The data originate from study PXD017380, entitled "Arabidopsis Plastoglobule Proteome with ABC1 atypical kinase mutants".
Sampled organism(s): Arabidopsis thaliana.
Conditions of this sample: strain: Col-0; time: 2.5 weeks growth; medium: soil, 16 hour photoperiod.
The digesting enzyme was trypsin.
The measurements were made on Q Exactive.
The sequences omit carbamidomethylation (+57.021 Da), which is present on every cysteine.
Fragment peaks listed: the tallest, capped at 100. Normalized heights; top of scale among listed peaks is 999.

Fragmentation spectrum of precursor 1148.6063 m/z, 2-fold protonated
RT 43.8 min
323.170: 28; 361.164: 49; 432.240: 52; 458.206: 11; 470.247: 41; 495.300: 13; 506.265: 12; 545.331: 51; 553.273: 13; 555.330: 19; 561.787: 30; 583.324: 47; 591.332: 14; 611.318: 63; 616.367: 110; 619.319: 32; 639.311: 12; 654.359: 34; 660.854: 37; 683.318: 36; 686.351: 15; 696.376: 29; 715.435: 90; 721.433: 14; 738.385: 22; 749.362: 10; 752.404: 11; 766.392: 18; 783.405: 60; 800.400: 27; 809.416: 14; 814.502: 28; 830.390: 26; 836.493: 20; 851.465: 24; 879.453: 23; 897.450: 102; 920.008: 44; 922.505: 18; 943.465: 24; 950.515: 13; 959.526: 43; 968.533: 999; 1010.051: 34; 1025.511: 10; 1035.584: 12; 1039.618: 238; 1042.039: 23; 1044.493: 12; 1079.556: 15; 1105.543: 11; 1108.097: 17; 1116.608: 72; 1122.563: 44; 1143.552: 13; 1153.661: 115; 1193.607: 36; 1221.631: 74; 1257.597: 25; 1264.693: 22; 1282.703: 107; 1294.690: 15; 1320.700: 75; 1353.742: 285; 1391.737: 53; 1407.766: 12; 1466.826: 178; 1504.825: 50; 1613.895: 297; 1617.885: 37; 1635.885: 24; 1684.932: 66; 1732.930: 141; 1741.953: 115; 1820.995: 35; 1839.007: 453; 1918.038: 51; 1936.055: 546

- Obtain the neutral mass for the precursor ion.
  Neutral mass = 2 × (m/z − 1.00728) = 2295.198 Da.

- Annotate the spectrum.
  545.331 is y5, 616.367 is y6 +A, 715.435 is y7 +V, 814.502 is y8 +V, 1039.618 is y10 +PQ, 1153.661 is y11 +N, 1282.703 is y12 +E, 1353.742 is y13 +A, 1466.826 is y14 +I, 1613.895 is y15 +F, 1684.932 is y16 +A, 1741.953 is y17 +G, 1839.007 is y18 +P, 920.008 is y18 2+, 1936.055 is y19 +P, 968.533 is y19 2+, 458.206 is b4, 683.318 is b7 +PGA, 830.390 is b8 +F, 943.465 is b9 +I, 1143.552 is b11 +AE, 1257.597 is b12 +N, 1264.693 is y12-H2O, 1820.995 is y18-H2O, 1918.038 is y19-H2O, 959.526 is y19-H2O 2+, 619.319 is b7-CH4SO, 766.392 is b8-CH4SO, 950.515 is b10-CH4SO, 1079.556 is b11-CH4SO, 1116.608 is precursor-CH4SO 2+, 323.170 is internal PPGA, 583.324 is internal PPGAFI

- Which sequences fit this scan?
  VNM(+15.99)PPGAFIAENPQVVALLDGK [99%]

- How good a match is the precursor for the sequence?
  Using the theoretical m/z of 1148.6039, one obtains an error of +2.1 ppm.

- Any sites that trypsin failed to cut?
  Count: 0.

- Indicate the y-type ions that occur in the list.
  y5, y6, y7, y8, y10, y11, y12, y13, y14, y15, y16, y17, y18 and y19.

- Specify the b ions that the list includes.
  b4, b7, b8, b9, b11 and b12.